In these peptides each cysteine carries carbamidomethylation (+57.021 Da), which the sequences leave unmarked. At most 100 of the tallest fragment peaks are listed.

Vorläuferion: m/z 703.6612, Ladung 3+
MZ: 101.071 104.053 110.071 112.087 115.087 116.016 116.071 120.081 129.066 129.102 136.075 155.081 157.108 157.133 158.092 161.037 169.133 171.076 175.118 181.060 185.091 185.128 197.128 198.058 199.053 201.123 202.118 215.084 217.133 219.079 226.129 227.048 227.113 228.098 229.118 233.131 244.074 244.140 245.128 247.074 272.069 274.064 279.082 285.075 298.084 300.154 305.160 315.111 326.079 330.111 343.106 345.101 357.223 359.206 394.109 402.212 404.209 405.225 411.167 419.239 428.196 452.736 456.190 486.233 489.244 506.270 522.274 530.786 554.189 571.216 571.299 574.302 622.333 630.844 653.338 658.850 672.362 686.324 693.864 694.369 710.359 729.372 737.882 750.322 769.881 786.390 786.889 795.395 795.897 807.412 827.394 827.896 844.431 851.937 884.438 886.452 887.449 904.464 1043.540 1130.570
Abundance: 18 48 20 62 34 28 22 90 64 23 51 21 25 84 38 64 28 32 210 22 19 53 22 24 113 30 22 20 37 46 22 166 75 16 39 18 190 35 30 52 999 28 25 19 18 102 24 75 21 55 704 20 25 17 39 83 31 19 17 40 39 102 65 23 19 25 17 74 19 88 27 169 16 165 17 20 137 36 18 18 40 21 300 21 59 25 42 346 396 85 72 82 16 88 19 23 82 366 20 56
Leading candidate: CQ[-17.0265]ALDM[+15.9949]MISRPPGFSPFR
ID confidence: 45%
Alternative assignments: CQ[-17.0265]ALDMM[+15.9949]ISRPPGFSPFR (confidence 25%); something unlisted (confidence 30%)
These differ only in where the modification sits.
Peak assignments for the leading candidate:
175.118: y1
419.239: y3
506.270: y4
653.338: y5
710.359: y6
807.412: y7
404.209: y7^2
904.464: y8
452.736: y8^2
530.786: y9^2
574.302: y10^2
630.844: y11^2
769.881: y13^2
827.394: y14^2
272.069: b2
343.106: b3
456.190: b4
571.216: b5
157.108: y1-H2O
158.092: y1-NH3
305.160: y2-NH3
402.212: y3-NH3
489.244: y4-NH3
245.128: y4-NH3^2
886.452: y8-H2O
1043.540: y9-NH3
522.274: y9-NH3^2
1130.570: y10-NH3
622.333: y11-NH3^2
737.882: y13-CH4SO^2
795.395: y14-CH4SO^2
326.079: b3-NH3
554.189: b5-NH3
244.074: a2
315.111: a3
428.196: a4
155.081: int(PG)
157.133: int(AL-CO)
185.091: int(SP)
185.128: int(AL)
201.123: int(IS)
226.129: int(SR-H2O)
229.118: int(LD)
244.140: int(SR)
279.082: int(M[+15.9949]M)
300.154: int(ALD)
357.223: int(ISR)
394.109: int(DM[+15.9949]M)
486.233: int(PPGFS)
104.053: imm(M)
112.087: imm(R-NH3)
120.081: imm(F)
795.897: y14-CH4SO^2 iso1
827.896: y14^2 iso1

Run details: The sample was obtained from Rattus norvegicus. Conditions of this sample: method: nanoLC-MS/MS, data-dependent acquisition, label-free. Proteins were proteolysed with trypsin.